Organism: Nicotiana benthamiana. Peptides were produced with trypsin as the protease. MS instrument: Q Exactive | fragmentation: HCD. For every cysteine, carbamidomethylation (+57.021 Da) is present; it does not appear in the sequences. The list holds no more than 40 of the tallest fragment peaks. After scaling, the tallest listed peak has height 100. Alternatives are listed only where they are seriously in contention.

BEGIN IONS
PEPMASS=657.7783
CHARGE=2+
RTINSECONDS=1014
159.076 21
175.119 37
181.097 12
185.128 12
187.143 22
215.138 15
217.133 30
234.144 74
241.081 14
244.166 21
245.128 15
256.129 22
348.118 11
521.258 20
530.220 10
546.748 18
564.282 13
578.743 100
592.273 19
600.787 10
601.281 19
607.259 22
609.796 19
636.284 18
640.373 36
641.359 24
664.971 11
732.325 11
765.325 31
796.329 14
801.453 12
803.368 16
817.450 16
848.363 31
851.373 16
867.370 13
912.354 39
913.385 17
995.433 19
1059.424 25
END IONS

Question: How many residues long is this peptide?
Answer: The peptide is 12 residues long.

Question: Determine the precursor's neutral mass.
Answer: 1313.542 Da. Working: subtract the proton mass 1.00728 from the m/z, then multiply by 2.

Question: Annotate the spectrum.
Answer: 234.144 is y2 +SK, 521.258 is y5 +ATD, 636.284 is y6 +D, 765.325 is y7 +E, 912.354 is y8 +M(ox), 1059.424 is y9 +F, 530.220 is y9++, 578.743 is y10++ +P, 607.259 is y11++ +G, 159.076 is b2 +TG, 256.129 is b3 +P, 848.363 is y8-CH4SO, 995.433 is y9-CH4SO, 546.748 is y10-CH4SO++, 217.133 is int. PF-CO, 245.128 is int. PF

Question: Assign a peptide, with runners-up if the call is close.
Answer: TGPFM(ox)EDATDSK
Conf.: confident
Close rivals: n/a